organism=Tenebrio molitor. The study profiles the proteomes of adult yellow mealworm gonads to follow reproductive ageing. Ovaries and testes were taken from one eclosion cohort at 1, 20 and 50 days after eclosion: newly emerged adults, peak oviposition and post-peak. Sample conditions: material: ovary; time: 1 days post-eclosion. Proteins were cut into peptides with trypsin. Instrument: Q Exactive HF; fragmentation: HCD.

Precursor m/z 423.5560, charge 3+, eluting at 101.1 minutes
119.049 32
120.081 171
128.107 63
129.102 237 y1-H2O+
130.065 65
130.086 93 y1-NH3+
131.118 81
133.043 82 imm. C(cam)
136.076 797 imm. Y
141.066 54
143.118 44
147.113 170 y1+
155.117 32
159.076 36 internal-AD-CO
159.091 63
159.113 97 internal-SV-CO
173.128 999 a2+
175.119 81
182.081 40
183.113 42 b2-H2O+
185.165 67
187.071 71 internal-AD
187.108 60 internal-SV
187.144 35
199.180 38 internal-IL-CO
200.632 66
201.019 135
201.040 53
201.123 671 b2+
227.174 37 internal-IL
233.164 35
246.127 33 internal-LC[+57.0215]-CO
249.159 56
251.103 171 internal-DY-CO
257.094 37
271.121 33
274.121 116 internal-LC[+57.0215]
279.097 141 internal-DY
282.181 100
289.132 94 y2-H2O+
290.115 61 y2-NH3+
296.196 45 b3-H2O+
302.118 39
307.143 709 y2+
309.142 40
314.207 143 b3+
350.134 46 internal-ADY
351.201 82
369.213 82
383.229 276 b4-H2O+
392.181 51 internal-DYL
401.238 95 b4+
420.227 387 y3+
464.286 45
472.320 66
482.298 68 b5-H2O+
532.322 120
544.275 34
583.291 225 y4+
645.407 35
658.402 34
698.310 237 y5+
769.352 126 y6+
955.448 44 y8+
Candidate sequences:
1) SILSVADYLC[+57.0215]K [99%]
Mods: carbamidomethylation on C10
Monoisotopic mass: 1267.6482 Da
Intensity explained: 77%
Bond coverage: 9 of 10
Precursor neutral mass: 1267.646 Da
Residues the ladder does not order: S1-I2